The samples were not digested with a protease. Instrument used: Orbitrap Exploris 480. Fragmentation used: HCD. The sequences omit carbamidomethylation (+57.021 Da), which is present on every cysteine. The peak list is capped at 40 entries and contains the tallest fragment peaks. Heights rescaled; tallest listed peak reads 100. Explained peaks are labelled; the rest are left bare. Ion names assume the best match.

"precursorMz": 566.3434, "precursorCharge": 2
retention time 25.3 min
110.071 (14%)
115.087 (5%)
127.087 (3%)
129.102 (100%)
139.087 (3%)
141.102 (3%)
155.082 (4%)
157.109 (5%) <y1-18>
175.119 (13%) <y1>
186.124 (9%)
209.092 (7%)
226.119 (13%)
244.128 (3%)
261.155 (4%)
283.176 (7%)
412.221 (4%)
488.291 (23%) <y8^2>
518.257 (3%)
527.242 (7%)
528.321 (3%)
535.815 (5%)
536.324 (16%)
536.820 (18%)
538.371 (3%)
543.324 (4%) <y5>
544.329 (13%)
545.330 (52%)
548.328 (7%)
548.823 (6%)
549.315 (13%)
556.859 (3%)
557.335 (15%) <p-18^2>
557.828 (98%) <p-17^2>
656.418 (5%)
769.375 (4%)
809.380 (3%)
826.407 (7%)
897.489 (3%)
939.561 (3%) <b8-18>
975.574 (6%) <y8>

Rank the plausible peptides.
  RYRLPVATR - secure, 98%

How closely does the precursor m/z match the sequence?
Theory gives m/z 566.3409; the error is then +4.4 ppm.

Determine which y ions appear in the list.
y1, y5 and y8.

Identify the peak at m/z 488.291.
The peak at m/z 488.291 is y8^2: the last 8 residues (YRLPVATR), charge 2+.

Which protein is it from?
TRPM8 channel-associated factor 1 (TCAF1, Q9Y4C2), residues 471 to 479.